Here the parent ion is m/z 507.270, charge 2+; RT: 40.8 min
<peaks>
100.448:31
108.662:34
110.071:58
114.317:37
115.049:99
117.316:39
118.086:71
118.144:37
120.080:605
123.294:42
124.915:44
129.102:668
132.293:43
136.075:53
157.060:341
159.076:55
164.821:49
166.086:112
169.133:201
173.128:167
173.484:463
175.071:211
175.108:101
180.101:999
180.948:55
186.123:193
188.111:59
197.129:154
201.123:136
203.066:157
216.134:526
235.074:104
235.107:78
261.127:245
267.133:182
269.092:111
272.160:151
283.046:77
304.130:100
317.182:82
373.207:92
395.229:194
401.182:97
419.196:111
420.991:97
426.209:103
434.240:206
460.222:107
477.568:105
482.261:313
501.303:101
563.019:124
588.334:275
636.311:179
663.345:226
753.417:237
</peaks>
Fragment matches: 166.086 (y1 +F) | 267.133 (y2 +T) | 395.229 (y3 +K) | 482.261 (y4 +S) | 753.417 (y7 +SAI) | 261.127 (b2 +LM(ox)) | 419.196 (b4 +SA) | 197.129 (b2-CH4SO) | 401.182 (b4-H2O) | 272.160 (int(SAI)) | 317.182 (int(SKT)) | 120.080 (F immonium)
Likeliest peptide: LM(ox)SAISKTF (99%)
Mods: oxidation on M2; Monoisotopic mass: 1012.5263 Da; Matched intensity: 26%; From protein: Fatty acid synthase (FASN, P49327); Taxon: Homo sapiens; Neutral mass: 1012.525 Da; Order not shown by the fragments: L1-M2, S3-A4

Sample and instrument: Biological source: Homo sapiens. Recorded for this sample: run type: fraction series; strain: SK-N-MC expressing HLA-A*02:01; material: cells; health: Ewing sarcoma; treatment: untreated; extract: HLA class I peptides (bb7.2 immunoprecipitation); fraction: 10. No protease step here; the peptides were measured undigested. Acquisition instrument: Orbitrap Fusion.